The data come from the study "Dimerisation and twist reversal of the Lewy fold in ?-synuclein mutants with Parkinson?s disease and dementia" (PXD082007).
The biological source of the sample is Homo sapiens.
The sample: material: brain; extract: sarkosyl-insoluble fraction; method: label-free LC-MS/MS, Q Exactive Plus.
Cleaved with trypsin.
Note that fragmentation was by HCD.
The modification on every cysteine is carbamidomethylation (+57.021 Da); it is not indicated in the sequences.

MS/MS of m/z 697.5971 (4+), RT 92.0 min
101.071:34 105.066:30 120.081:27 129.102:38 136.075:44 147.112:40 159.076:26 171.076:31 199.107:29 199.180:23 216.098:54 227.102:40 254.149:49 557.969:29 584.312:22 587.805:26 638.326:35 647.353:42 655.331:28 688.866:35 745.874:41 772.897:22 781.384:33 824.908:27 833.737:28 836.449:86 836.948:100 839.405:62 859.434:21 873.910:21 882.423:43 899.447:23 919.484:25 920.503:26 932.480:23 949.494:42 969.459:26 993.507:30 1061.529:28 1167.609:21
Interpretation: GTLPPAALESSDSANTTIEDEDAKARK
Estimated probability: 99%
PTMs: none
Formula: C115H191N33O47
Precursor error: +0.8 ppm
Backbone bonds with an ion: 12 of 26
Protein: Isoform 2 of Calcium/calmodulin-dependent protein kinase type II subunit beta (CAMK2B, Q13554-3)
Position in protein: 346-372
Protein's organism: Homo sapiens
Observed mass: 2786.359 Da
Order not shown by the fragments: G1-T2, P4-E9, N15-T16, D20-R26
Identified fragments:
m/z 839.405: y24^3+
m/z 254.149: b3-H2O
m/z 882.423: y16^2+
m/z 745.874: y13^2+
m/z 147.112: y1
m/z 129.102: y1-H2O
m/z 638.326: y11^2+
m/z 781.384: y14^2+
m/z 1061.529: y9
m/z 824.908: y15^2+
m/z 587.805: y10^2+
m/z 159.076: b2
m/z 969.459: y18^2+
m/z 919.484: b10-H2O
m/z 932.480: y8
m/z 873.910: y16-NH3^2+